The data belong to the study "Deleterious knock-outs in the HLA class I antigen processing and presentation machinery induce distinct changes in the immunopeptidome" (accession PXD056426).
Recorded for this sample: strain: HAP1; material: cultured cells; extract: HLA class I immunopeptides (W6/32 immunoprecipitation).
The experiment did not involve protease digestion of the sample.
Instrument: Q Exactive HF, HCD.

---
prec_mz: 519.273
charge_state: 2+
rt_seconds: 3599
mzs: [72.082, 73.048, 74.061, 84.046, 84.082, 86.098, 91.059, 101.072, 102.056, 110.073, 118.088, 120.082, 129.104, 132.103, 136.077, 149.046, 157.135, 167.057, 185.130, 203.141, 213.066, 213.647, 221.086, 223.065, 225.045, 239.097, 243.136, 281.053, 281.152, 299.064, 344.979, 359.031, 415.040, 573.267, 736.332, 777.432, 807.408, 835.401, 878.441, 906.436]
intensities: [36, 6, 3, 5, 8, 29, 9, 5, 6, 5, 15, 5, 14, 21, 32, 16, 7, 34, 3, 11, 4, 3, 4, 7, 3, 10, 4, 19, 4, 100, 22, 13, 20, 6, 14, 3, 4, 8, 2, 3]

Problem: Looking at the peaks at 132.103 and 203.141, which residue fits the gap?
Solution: The gap comes to 71.038. The residue that fits is alanine (A), residue mass 71.037.

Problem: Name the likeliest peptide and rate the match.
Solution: TERADYVAL (firm)

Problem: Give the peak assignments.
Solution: [(132.103, "y1 +L"), (203.141, "y2 +A"), (573.267, "b5"), (736.332, "b6 +Y"), (835.401, "b7 +V"), (906.436, "b8 +A"), (185.130, "y2-H2O"), (74.061, "a1"), (807.408, "a7"), (878.441, "a8"), (72.082, "immonium V"), (84.046, "immonium E-H2O"), (86.098, "immonium L/I"), (102.056, "immonium E"), (136.077, "immonium Y")]

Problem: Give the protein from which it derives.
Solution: Agrin (AGRN, O00468), residues 1936 to 1944.

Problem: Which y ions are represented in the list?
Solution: y1 and y2.

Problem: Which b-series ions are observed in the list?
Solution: b5, b6, b7 and b8.